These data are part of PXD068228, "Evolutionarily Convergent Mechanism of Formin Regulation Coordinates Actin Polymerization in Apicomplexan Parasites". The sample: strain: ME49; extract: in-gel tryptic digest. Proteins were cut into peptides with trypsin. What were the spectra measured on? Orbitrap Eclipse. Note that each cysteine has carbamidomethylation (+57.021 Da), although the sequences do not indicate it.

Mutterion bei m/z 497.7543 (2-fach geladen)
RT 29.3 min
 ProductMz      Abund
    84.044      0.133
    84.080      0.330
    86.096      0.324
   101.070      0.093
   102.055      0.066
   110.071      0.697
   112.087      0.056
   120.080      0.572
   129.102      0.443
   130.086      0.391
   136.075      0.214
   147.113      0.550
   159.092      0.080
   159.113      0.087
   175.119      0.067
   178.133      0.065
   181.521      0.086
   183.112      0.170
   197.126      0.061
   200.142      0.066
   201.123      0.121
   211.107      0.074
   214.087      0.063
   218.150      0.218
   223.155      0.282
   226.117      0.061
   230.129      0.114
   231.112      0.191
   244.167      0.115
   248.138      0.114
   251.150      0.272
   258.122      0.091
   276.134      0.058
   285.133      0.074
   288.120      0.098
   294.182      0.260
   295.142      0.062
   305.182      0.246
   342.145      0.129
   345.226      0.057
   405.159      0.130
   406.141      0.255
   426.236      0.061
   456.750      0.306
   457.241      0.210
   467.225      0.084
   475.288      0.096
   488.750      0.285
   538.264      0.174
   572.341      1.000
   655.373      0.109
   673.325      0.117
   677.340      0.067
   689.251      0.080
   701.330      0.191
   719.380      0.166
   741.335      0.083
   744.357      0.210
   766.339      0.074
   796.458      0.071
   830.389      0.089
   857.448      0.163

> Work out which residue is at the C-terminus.
The residue is lysine (K).

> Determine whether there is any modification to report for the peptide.
Yes, record oxidation on M3.

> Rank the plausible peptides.
QFM[Oxidation]PGLSAK 99%

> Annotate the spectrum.
572.341 y6
120.080 F immonium
147.113 y1
129.102 y1-H2O
130.086 y1-NH3
84.080 K-NH3 immonium
86.096 L/I immonium
488.750 parent-H2O++
406.141 b3-NH3
305.182 y3
218.150 y2
719.380 y7
84.044 Q-NH3 immonium
405.159 b3-H2O
201.123 y2-NH3
248.138 a2
655.373 y7-CH4SO
475.288 y5
101.070 a1
258.122 b2-H2O
830.389 b8-H2O
426.236 internal PGLSA
276.134 b2

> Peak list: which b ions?
b2.

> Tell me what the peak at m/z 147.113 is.
The annotation at m/z 147.113 is y1, which stands for the last residue (K), charge 1+.